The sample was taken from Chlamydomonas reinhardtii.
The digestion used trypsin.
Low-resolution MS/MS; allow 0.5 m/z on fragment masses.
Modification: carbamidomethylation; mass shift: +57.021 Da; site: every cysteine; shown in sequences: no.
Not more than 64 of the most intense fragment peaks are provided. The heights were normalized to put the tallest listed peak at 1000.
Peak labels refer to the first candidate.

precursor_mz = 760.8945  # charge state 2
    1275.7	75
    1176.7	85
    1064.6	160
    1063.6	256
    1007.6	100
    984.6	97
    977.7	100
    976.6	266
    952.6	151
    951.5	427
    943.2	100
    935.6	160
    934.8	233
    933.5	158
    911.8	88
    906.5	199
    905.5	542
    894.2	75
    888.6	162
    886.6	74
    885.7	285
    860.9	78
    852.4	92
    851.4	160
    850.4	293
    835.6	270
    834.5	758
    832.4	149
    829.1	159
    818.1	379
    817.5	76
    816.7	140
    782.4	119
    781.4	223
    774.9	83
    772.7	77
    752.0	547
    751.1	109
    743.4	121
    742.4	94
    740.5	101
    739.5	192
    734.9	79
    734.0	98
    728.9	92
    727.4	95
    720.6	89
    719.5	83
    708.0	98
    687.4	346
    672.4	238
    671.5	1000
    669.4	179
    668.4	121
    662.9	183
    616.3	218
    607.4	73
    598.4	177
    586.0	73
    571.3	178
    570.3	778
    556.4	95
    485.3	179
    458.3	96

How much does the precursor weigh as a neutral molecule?
The value is 1519.774 Da, the product of (m/z − 1.00728) and 2.

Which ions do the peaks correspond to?
y5 (570.3), y6 (671.5), y7 (834.5), y8 (905.5), y9 (976.6), y10 (1063.6), b5 (458.3), b7 (616.3), b8 (687.4), b9 (850.4), b10 (951.5), b13 (1275.7), b7-18 (598.4), b8-18 (669.4), b9-18 (832.4), b10-18 (933.5), y11 or b12 (1176.7), parent-18^2 (752.0), y5 13C (571.3), y6 13C (672.4), y7 13C (835.6), b9 13C (851.4), y8 13C (906.5), b10 13C (952.6), y9 13C (977.7), y10 13C (1064.6)

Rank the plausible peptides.
* AMAALSAAYTPQVAR, probability 0.99

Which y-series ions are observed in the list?
y5, y6, y7, y8, y9 and y10.

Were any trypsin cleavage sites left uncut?
Count: 0.